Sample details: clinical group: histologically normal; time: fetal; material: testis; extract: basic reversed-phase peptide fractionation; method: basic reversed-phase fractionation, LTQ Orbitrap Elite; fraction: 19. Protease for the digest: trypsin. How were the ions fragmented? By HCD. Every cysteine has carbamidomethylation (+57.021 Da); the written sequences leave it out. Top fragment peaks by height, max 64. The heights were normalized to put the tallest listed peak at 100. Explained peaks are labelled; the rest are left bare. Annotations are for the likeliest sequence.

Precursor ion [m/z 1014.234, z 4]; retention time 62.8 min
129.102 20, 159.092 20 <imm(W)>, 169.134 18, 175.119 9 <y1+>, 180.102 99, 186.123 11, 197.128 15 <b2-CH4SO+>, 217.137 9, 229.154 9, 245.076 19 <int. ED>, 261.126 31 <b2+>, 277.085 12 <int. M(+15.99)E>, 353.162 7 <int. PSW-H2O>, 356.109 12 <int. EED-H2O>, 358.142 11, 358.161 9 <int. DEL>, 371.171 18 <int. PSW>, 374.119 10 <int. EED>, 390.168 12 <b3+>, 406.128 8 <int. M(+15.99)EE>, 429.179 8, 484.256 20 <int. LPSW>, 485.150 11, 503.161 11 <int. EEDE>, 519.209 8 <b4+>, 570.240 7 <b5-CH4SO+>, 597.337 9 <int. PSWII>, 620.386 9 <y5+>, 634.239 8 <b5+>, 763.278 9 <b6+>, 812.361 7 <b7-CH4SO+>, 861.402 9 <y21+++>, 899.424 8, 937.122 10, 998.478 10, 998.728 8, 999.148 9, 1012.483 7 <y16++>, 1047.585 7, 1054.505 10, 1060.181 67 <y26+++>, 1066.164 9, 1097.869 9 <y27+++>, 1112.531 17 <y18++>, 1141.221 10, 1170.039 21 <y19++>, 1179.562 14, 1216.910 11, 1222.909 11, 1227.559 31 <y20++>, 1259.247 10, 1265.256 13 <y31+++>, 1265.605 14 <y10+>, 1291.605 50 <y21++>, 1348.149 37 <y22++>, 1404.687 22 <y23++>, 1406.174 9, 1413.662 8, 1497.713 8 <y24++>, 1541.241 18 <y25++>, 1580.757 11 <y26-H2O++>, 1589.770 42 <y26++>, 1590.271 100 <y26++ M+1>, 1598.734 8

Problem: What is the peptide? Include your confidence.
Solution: LM(+15.99)EEDELPSWIIKDDAEVERLTCEEEEEKIFGR 99%

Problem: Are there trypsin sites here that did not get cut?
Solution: 3: after K13, R20 and K29.

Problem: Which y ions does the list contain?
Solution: y1, y5, y10, y16, y18, y19, y20, y21, y22, y23, y24, y25, y26, y27 and y31.

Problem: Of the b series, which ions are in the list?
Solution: b2, b3, b4, b5 and b6.